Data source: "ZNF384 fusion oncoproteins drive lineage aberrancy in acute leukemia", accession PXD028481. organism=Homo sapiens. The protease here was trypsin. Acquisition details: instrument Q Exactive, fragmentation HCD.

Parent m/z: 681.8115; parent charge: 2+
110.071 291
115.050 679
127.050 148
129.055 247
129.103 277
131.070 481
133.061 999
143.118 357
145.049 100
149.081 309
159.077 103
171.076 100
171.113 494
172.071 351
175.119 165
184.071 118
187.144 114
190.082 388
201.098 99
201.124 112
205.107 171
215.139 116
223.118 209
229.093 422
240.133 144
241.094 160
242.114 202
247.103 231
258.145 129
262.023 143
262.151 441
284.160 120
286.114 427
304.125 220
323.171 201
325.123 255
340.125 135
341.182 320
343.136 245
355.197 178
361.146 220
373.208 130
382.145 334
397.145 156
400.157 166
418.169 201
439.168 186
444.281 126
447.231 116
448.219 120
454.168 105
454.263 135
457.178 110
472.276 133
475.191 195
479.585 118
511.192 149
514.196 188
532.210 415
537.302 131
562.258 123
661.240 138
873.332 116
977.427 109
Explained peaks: y2 +GG = 133.061, y3 +G = 190.082, y4 +G = 247.103, y5 +G = 304.125, y6 +G = 361.146, y7 +G = 418.169, y8 +G = 475.191, y9 +G = 532.210, b2 +VA = 171.113, b3 +S = 258.145, b5 +TL = 472.276, y2-18 = 115.050, y3-18 = 172.071, y4-18 = 229.093, y12-18 = 873.332, b3-18 = 240.133, b4-18 = 341.182, b5-18 = 454.263, a2 = 143.118, a5 = 444.281, internal ASTL = 373.208
Rank 1: VASTLTEEGGGGGGGGG (confidence 99%)
Precursor mass error: +1.9 ppm
Matched intensity: 45%
Cleavages seen: 11 of 16
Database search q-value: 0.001
Source protein: Zinc finger protein 384 (ZNF384, Q8TF68)
Measured neutral mass: 1361.608 Da
Order not fixed by the main ion series: V1-A2, T4-L5, T6-E8